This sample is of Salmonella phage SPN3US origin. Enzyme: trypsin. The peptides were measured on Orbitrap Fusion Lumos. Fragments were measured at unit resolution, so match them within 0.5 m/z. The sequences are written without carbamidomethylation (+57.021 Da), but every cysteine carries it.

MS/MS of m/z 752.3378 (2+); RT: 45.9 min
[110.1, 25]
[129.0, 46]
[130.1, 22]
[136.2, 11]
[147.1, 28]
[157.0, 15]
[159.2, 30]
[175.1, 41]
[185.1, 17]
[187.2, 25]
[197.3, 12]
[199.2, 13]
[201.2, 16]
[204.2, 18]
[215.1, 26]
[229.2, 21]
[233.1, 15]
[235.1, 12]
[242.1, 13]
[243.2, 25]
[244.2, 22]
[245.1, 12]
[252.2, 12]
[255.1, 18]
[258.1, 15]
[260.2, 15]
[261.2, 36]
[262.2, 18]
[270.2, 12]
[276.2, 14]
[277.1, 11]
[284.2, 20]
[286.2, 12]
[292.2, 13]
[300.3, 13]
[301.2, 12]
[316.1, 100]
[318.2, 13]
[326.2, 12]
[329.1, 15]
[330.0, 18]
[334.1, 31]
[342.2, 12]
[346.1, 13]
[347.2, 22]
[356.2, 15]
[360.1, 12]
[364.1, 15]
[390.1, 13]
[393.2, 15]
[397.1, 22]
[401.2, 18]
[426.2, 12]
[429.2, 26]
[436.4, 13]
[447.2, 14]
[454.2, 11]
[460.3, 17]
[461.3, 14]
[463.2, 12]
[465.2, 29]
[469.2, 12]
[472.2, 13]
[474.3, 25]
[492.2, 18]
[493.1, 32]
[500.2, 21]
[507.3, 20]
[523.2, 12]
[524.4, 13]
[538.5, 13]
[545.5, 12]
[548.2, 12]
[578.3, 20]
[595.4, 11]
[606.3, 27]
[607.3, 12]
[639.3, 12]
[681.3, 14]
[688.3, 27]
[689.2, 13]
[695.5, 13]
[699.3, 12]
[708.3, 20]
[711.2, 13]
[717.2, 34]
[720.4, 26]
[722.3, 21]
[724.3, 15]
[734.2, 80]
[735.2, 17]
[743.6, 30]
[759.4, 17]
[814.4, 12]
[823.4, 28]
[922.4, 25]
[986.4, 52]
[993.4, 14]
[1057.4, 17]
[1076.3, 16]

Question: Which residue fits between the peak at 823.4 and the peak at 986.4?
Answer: The spacing of 163.0 matches tyrosine (Y), whose residue mass is 163.1.

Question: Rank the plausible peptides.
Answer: EGM[+15.9949]LAYSEM[+15.9949]IAEK - almost certain

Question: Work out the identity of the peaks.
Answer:
129.0: y1-H2O
136.2: imm Y
147.1: y1
159.2: a2
187.2: b2
258.1: y2-H2O
276.2: y2
316.1: b3-H2O
334.1: b3
347.2: y3
429.2: b4-H2O
447.2: b4
460.3: y4
500.2: b5-H2O
607.3: y5
681.3: b6
743.6: precursor-H2O(2+)
823.4: y7
986.4: y8

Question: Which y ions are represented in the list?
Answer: y1, y2, y3, y4, y5, y7 and y8.

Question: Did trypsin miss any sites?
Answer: None were missed.

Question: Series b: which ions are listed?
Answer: b2, b3, b4 and b6.

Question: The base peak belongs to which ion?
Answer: m/z 316.1 corresponds to b3-H2O, i.e. the first 3 residues (EGM), charge 1+ after loss of water.